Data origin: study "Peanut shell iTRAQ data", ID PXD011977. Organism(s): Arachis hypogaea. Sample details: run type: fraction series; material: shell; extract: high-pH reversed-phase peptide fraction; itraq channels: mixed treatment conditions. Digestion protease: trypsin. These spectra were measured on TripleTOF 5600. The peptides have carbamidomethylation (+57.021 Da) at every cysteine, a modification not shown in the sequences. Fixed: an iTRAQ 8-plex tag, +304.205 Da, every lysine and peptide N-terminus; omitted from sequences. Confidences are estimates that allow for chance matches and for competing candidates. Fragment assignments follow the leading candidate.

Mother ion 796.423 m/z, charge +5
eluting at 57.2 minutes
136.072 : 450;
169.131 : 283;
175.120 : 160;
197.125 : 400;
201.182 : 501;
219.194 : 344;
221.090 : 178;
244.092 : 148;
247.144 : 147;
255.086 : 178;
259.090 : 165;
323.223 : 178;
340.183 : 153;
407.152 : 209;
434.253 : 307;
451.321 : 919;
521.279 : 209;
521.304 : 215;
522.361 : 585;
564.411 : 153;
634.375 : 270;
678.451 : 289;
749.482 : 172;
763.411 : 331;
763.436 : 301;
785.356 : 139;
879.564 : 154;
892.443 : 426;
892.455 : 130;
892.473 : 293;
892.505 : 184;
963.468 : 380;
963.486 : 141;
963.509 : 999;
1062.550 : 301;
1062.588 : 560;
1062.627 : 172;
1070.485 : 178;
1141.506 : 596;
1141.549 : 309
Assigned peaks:
244.092 internal GAD
407.152 internal YGAD
434.253 b1
451.321 y1
521.279 b2
522.361 y2
634.375 b3
678.451 y4
749.482 y5
763.411 b4
892.455 b5
963.486 b6
1062.550 b7
Candidate: ESIEEAVYGADMVFVTAGMGGGTGTGGAPVIAGVAK
Estimated confidence: 0.90
Modified residues: only the fixed ones
Share of listed intensity explained: 33%
Backbone bonds with an ion: 11 of 35
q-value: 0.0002
Observed mass: 3977.079 Da
Stretches of unproven order: Y8-I31, G33-V34